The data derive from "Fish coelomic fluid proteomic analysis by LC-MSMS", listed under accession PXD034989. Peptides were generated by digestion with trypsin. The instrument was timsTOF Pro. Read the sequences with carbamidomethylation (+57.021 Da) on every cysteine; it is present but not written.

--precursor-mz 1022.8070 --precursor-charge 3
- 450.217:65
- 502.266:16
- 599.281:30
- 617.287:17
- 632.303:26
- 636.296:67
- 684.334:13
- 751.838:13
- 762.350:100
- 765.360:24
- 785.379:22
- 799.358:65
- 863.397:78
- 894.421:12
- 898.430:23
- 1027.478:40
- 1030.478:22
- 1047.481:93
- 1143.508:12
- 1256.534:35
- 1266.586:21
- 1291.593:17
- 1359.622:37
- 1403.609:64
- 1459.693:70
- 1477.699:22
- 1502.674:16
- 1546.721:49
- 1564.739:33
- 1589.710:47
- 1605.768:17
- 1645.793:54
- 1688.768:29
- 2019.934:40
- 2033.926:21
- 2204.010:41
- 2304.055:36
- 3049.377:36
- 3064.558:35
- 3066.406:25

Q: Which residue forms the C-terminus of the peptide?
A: That is lysine (K).

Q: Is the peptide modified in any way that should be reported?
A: Yes, this peptide has oxidation on M4.

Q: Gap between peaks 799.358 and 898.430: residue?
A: Peak-to-peak difference 99.072; matches valine (V), residue mass 99.068.

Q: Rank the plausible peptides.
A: LLQM(ox)METPSPFSVSVFNDEVYWSDTK
How sure: 0.90
Lower-ranked matches: LLQMM(ox)ETPSPFSVSVFNDEVYWSDTK, 0.10

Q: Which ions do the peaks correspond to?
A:
mz,ion
450.217,y4
636.296,y5
799.358,y6
898.430,y7
1027.478,y8
1256.534,y10
1403.609,y11
1502.674,y12
751.838,y12^2+
1589.710,y13
1688.768,y14
2019.934,y17
2204.010,y19
502.266,b4
762.350,b6
863.397,b7
1047.481,b9
1291.593,b11
1477.699,b13
1564.739,b14
1459.693,b13-18
1546.721,b14-18
1645.793,b15-18
3066.406,precursor